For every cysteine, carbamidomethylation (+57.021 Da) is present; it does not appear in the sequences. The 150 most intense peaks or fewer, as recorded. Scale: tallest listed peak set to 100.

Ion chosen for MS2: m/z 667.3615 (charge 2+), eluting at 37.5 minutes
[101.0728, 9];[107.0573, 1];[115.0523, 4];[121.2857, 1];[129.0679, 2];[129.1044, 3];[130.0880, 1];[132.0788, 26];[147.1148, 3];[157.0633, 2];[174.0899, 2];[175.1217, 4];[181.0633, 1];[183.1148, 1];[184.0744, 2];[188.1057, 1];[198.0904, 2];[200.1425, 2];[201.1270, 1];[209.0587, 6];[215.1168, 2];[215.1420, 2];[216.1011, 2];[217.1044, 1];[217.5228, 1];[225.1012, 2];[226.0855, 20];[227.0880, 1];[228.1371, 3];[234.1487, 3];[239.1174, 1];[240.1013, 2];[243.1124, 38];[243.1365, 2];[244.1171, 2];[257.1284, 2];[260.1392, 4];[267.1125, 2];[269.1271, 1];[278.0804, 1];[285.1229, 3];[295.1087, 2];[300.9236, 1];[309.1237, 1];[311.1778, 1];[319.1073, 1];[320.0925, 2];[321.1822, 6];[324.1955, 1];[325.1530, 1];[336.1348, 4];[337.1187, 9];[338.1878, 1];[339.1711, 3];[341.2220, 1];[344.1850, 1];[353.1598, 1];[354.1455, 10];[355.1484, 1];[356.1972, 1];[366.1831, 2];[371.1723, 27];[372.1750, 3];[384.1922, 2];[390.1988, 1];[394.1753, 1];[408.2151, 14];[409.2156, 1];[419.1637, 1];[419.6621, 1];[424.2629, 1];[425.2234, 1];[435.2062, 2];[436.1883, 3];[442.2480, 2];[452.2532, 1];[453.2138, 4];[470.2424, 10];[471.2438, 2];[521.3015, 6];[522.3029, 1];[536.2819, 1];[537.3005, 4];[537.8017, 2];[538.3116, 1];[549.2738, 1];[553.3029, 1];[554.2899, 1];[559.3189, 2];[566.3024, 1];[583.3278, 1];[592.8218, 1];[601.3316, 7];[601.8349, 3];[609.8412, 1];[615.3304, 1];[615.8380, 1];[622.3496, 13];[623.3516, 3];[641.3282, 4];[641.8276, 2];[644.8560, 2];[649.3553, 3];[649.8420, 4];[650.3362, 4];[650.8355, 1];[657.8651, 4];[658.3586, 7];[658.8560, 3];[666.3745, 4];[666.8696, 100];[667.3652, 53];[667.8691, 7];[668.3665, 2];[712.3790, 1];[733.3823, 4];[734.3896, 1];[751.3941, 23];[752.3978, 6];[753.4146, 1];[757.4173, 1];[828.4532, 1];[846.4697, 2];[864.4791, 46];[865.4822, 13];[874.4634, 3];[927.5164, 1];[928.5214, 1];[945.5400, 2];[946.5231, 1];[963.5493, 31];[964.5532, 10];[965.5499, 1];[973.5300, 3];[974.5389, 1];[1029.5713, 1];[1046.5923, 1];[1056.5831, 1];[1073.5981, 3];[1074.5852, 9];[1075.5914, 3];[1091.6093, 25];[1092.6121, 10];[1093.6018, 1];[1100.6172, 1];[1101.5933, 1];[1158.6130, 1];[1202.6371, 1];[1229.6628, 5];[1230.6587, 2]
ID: NQVAGITVETSSK
Probability correct: 75%
Close rivals: something unlisted (25%)
What each peak is: 147.1148 y1 | 234.1487 y2 | 321.1822 y3 | 751.3941 y7 | 864.4791 y8 | 1091.6093 y11 | 243.1124 b2 | 470.2424 b5 | 583.3278 b6 | 129.1044 y1-H2O | 130.0880 y1-NH3 | 733.3823 y7-H2O | 846.4697 y8-H2O | 452.2532 y9-H2O++ | 1073.5981 y11-H2O | 1074.5852 y11-NH3 | 537.3005 y11-H2O++ | 1202.6371 y12-NH3 | 601.3316 y12-H2O++ | 225.1012 b2-H2O | 226.0855 b2-NH3 | 325.1530 b3-NH3 | 453.2138 b5-NH3 | 566.3024 b6-NH3 | 215.1168 a2 | 442.2480 a5 | 658.3586 p-H2O++ | 667.3652 p++ | 129.0679 int AG | 183.1148 int TV-H2O | 200.1425 int QV-CO | 201.1270 int TV | 215.1420 int IT | 228.1371 int QV | 341.2220 int VAGI | 356.1972 int QVAG | 101.0728 imm(Q) | 227.0880 b2-NH3 iso1 | 244.1171 b2 iso1 | 471.2438 b5 iso1 | 537.8017 y11-H2O++ iso1 | 601.8349 y12-H2O++ iso1 | 658.8560 p-H2O++ iso1 | 667.8691 p++ iso1 | 668.3665 p++ iso2 | 734.3896 y7-H2O iso1 | 752.3978 y7 iso1 | 865.4822 y8 iso1 | 1075.5914 y11-NH3 iso1 | 1092.6121 y11 iso1

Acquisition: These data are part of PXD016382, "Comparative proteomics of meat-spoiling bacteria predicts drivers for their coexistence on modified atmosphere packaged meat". The sample: material: bacterial cells; medium: meat simulation medium; time: exponential growth phase. The digest was prepared with trypsin. MS/MS on Q Exactive HF-X, fragmentation by HCD.